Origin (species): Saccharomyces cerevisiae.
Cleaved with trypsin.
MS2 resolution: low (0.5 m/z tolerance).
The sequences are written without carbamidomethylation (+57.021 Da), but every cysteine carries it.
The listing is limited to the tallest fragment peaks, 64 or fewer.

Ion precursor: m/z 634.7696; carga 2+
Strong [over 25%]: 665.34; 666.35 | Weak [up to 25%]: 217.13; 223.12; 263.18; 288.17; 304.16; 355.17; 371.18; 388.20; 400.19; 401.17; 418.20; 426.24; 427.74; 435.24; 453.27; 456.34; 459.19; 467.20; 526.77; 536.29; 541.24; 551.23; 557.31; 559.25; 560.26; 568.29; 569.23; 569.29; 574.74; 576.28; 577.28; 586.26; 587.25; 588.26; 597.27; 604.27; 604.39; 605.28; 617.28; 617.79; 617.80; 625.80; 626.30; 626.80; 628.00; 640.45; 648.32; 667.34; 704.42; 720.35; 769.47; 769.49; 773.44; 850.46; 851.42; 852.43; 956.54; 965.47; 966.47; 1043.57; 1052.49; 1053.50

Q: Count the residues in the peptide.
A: The peptide is 10 residues long.

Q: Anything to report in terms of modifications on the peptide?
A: No reportable modification.

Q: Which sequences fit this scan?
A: TDSNWPDFMR, probability 0.99

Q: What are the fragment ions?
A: b2 at 217.13, y2-H2O at 288.17, b3 at 304.16, b4-H2O at 400.19, b4 at 418.20, y6 2+ at 426.24, y3-H2O at 435.24, y3 at 453.27, y8 2+ at 526.77, y4-NH3 at 551.23, y4 at 568.29, a5 at 576.28, b5-H2O at 586.26, b5-NH3 at 587.25, b5-NH3 13C at 588.26, b5 at 604.27, parent-H2O 2+ at 625.80, y5-NH3 at 648.32, y5 at 665.34, y5 13C at 666.35, y6 at 851.42, y7 at 965.47, y7 13C at 966.47, y8 at 1052.49